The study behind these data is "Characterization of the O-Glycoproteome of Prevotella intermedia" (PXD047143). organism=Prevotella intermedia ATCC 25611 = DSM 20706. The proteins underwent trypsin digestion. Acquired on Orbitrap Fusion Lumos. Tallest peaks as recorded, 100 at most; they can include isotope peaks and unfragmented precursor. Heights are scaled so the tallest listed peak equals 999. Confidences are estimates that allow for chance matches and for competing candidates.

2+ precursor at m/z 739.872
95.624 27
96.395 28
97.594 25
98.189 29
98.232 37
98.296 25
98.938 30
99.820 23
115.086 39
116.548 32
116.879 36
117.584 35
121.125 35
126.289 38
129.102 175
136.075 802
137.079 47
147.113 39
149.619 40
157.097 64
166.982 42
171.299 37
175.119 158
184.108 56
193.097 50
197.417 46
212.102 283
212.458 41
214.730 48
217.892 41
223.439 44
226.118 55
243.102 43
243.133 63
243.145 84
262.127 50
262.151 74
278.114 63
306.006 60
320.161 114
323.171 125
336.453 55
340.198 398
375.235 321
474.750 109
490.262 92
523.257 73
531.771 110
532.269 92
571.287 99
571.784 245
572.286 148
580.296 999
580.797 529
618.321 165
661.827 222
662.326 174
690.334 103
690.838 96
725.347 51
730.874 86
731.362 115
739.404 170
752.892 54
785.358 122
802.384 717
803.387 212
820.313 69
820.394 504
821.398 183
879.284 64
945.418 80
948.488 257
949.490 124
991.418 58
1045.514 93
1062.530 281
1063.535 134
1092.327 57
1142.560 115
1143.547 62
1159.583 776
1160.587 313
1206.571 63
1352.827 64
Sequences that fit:
1) VGYPNKW(ox)QDLSR (probable)
PTMs: oxidation on W7
Chemical formula: C66H99N19O20
Backbone bonds with an ion: 11 of 11
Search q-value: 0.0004
Observed mass: 1477.729 Da
Order taken from the database: none
Matched peaks: a2+ 129.10 | Y immonium 136.08 | Y immonium isotope 137.08 | b2+ 157.10 | y1+ 175.12 | int PN-CO 184.11 | int PN 212.10 | int NK 243.15 | y2+ 262.15 | b3+ 320.16 | int PNK 340.20 | y3+ 375.24 | y7++ 474.75 | y4+ 490.26 | y8-NH3++ 523.26 | y8++ 531.77 | y8++ isotope 532.27 | y9-H2O++ 571.29 | y9-NH3++ 571.78 | y9-NH3++ isotope 572.29 | y9++ 580.30 | y9++ isotope 580.80 | y5+ 618.32 | y10++ 661.83 | y10++ isotope 662.33 | y11++ 690.33 | y11++ isotope 690.84 | prec-H2O++ 730.87 | prec-NH3++ 731.36 | int PNKW(ox)QD 785.36 | y6-H2O+ 802.38 | y6-H2O+ isotope 803.39 | y6+ 820.39 | y6+ isotope 821.40 | y7+ 948.49 | y7+ isotope 949.49 | y8-NH3+ 1045.51 | y8+ 1062.53 | y8+ isotope 1063.54 | y9-NH3+ 1142.56 | y9+ 1159.58 | y9+ isotope 1160.59